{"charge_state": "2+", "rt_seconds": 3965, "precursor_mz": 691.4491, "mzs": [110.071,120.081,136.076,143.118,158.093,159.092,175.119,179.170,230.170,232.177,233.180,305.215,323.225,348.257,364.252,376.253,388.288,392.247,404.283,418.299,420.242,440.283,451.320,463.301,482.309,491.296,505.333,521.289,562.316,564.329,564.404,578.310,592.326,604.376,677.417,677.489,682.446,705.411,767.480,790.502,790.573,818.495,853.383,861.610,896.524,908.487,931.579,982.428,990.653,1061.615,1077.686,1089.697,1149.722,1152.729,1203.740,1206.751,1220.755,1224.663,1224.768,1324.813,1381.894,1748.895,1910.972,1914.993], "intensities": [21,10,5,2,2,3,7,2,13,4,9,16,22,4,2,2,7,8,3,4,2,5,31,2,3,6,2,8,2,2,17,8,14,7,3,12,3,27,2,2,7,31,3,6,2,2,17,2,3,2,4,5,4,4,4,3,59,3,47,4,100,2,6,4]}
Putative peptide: [TMTpro]-SEALILK[TMTpro] [more likely than not, 80%]; else [TMTpro]-SEALLLK[TMTpro] [less likely, 15%]
I/L variants: identical fragment masses.
Observed mass: 1380.884 Da
Peak identities, taking the likeliest candidate:
ion	m/z
cleaved tag	305.215
a1	364.252
b1	392.247
y1	451.320
b2	521.289
a3	564.329
y2	564.404
b3	592.326
a4	677.417
y3	677.489
parent-H2O²⁺	682.446
b4	705.411
a5	790.502
y4	790.573
b5	818.495
y5	861.610
b6	931.579
y6	990.653
parent	1381.894

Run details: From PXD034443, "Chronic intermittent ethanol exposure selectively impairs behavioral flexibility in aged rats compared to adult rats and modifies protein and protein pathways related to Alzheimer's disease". Organism(s): Rattus norvegicus. Recorded for this sample: material: hippocampus; time: aged (70 weeks old at start); tmt mix: ethanol gavage and water gavage rats; fraction: 9. Protein cleavage by trypsin. Spectra were acquired on Q Exactive HF.